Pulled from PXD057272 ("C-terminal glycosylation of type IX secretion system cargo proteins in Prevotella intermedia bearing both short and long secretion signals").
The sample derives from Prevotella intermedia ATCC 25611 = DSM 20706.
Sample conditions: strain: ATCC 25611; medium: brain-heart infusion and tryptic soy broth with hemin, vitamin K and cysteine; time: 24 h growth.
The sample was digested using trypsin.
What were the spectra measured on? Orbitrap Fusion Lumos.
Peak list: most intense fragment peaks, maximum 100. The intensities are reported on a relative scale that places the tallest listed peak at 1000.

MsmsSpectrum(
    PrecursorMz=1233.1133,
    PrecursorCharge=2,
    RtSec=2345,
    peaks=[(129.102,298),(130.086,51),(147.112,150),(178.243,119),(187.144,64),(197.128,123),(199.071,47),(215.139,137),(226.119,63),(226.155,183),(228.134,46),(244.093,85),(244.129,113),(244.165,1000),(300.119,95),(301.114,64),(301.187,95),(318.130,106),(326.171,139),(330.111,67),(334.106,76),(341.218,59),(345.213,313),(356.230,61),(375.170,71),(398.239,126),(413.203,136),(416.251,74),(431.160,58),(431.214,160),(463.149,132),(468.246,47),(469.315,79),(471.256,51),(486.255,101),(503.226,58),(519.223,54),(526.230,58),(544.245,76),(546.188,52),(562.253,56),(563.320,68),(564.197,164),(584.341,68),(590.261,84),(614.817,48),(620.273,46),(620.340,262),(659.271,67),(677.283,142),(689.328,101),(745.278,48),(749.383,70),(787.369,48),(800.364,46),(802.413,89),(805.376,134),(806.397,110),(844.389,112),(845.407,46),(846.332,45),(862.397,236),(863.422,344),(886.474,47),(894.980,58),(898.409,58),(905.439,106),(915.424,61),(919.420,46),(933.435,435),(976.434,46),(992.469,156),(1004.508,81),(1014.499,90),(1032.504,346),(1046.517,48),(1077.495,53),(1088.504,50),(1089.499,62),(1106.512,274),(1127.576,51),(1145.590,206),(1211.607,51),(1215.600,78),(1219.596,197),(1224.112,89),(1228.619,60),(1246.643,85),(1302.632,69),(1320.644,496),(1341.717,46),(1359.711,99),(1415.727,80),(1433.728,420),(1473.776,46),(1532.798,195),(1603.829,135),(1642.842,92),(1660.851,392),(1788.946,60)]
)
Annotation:
  129.102 y1-H2O
  130.086 y1-NH3
  147.112 y1
  187.144 a2
  197.128 b2-H2O
  215.139 b2
  226.155 y2-H2O
  228.134 int LN
  244.093 int NE
  244.129 int DK
  244.165 y2
  300.119 int TES-H2O
  301.114 int NEG
  318.130 int TES
  326.171 b3-H2O
  334.106 int SMD
  341.218 int GAVI
  345.213 y3
  356.230 int KGAV
  375.170 int MDK
  398.239 y4-H2O
  413.203 b4-H2O
  416.251 y4
  431.214 b4
  463.149 int ESMD
  544.245 b5-H2O
  562.253 b5
  563.320 y5
  614.817 b12-H2O²⁺
  620.340 y6
  659.271 b6-H2O
  677.283 b6
  749.383 y7
  787.369 b7-H2O
  802.413 y16²⁺
  805.376 b7
  806.397 y8
  844.389 b8-H2O
  845.407 y9-H2O
  862.397 b8
  863.422 y9
  886.474 y18-NH3²⁺
  894.980 y18²⁺
  905.439 a9
  915.424 b9-H2O
  933.435 b9
  992.469 y10
  1004.508 a10
  1014.499 b10-H2O
  1032.504 b10
  1088.504 y11-H2O
  1089.499 y11-H2O 13C
  1106.512 y11
  1127.576 b11-H2O
  1145.590 b11
  1219.596 y12
  1224.112 p-H2O²⁺
  1228.619 b12-H2O
  1246.643 b12
  1302.632 y13-H2O
  1320.644 y13
  1341.717 b13-H2O
  1359.711 b13
  1415.727 y14-H2O
  1433.728 y14
  1532.798 y15
  1603.829 y16
  1642.842 y17-H2O
  1660.851 y17
  1788.946 y18
First choice: ITESMDKGAVITLNEGGEGFATPK (prob. 0.99)
Molecular formula: C106H173N27O38S | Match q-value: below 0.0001 | Precursor neutral mass: 2464.212 Da | Order not fixed by the main ion series: I1-T2, E3-S4